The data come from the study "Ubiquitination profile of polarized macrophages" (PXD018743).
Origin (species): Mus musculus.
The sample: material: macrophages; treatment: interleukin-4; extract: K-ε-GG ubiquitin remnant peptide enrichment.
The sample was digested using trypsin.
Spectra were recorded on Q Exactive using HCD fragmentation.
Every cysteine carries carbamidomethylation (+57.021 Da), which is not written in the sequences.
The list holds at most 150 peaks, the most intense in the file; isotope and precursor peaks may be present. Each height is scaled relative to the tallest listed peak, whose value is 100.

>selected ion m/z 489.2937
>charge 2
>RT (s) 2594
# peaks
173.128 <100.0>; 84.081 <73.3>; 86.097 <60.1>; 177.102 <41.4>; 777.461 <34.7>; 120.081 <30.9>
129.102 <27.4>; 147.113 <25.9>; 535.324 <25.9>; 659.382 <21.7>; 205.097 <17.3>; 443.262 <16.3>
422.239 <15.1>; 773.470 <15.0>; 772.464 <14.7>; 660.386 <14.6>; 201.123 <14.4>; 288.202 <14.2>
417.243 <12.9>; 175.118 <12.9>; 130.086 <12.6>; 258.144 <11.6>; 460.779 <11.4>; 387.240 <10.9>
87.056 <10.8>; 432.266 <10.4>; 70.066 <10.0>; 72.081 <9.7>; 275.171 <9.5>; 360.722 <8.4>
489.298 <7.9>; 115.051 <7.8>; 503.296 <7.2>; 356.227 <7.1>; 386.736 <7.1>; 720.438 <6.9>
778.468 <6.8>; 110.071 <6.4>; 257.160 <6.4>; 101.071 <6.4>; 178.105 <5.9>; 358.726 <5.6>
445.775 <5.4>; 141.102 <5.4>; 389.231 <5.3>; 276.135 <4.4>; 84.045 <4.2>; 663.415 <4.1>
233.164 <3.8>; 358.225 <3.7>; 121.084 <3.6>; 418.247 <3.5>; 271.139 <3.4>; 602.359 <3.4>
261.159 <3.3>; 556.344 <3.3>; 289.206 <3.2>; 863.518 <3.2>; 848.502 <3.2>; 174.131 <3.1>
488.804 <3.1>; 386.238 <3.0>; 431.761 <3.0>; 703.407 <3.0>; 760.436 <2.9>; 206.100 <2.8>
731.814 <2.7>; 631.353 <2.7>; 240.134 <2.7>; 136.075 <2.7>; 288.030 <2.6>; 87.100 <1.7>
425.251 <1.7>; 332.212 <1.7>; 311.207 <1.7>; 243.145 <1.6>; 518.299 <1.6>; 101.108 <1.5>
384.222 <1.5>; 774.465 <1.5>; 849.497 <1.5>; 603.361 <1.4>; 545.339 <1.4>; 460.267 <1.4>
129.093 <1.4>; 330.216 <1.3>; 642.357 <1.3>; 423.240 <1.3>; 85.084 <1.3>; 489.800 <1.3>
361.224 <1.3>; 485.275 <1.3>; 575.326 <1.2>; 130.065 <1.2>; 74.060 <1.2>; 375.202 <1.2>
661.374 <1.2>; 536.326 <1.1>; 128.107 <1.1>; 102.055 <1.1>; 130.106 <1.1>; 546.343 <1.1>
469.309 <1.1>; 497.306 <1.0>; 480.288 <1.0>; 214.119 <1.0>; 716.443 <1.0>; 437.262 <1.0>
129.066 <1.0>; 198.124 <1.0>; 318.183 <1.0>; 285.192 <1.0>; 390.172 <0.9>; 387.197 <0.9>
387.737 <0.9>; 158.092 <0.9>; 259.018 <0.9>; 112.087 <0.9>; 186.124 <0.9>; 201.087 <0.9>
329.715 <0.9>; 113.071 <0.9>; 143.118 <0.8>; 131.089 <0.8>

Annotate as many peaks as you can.
84.05 imm(Q-NH3), 84.08 imm(K-NH3), 85.08 imm(K-NH3) isotope, 86.10 imm(L/I), 87.10 imm(L/I) isotope, 101.07 imm(Q), 101.11 imm(K), 120.08 imm(F), 121.08 imm(F) isotope, 129.10 y(1)-H2O, 130.09 y(1)-NH3, 130.11 y(1)-H2O isotope, 131.09 y(1)-NH3 isotope, 147.11 y(1), 173.13 a(2), 174.13 a(2) isotope, 201.12 b(2), 233.16 int LF-CO, 257.16 y(2)-H2O, 258.14 y(2)-NH3, 261.16 int LF, 275.17 y(2), 276.14 int FQ, 356.23 int LK[+114.0429], 389.23 y(5)^2, 422.24 y(3), 423.24 y(3) isotope, 425.25 b(3)-H2O, 437.26 y(6)-NH3^2, 443.26 b(3), 445.78 y(6)^2, 480.29 precursor-H2O^2, 503.30 int K[+114.0429]LF, 518.30 y(4)-NH3, 535.32 y(4), 536.33 y(4) isotope, 556.34 b(4), 631.35 int K[+114.0429]LFQ, 703.41 b(5), 760.44 y(5)-NH3, 777.46 y(5), 778.47 y(5) isotope

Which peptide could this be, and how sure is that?
1. SLK[+114.0429]LFQK (fairly confident)

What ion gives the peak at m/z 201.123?
That's b(2) at m/z 201.123, in other words the first 2 residues (SL), charge 1+.

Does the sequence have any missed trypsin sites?
None were missed.

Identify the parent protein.
WD repeat-containing protein 41 (Wdr41, Q3UDP0), residues 442 to 448; the same sequence is also encoded elsewhere (other genes: 1).

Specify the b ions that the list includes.
b2, b3, b4 and b5.